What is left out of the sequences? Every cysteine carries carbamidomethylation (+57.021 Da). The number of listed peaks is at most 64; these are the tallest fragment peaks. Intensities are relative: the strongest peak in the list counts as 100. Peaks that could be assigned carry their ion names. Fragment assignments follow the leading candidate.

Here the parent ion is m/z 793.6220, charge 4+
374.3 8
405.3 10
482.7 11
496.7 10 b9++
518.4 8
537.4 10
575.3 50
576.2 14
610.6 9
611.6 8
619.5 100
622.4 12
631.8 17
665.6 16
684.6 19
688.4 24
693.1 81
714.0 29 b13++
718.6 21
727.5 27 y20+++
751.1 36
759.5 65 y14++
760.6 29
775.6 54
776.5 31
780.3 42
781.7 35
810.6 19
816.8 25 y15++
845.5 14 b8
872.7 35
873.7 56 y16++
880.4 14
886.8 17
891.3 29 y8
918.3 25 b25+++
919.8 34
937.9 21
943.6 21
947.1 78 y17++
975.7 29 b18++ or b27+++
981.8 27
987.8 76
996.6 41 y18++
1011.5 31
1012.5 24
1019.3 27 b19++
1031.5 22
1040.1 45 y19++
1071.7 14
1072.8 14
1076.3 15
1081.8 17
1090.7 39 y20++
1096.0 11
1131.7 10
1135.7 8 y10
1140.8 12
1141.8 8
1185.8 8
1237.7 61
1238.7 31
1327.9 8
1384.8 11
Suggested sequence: CKEAIDAGFTSVM[+15.9949]IDASHSPFEENVATTK (high)
Modifications: oxidation on M13
Formula: C135H211N35O49S2
Calculated monoisotopic mass: 3170.4536 Da
Precursor error: +1.7 ppm
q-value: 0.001
Protein's organism: Staphylococcus aureus
Residues the ladder does not order: C1-G8, A16-S19, P20-F21, E22-V25, A26-K29

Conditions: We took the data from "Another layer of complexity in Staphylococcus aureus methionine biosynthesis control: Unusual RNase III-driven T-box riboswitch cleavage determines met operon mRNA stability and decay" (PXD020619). Origin (species): Staphylococcus aureus subsp. aureus str. Newman. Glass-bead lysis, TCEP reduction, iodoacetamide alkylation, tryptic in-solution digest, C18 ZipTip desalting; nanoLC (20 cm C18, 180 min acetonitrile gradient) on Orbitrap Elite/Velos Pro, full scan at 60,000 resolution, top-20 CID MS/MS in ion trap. The sample: strain: Newman; material: cells; medium: chemically defined medium without methionine; treatment: methionine addition after methionine deprivation; dose: 10 mM methionine. Cleavage enzyme: trypsin. Fragment tolerance: 0.5 m/z.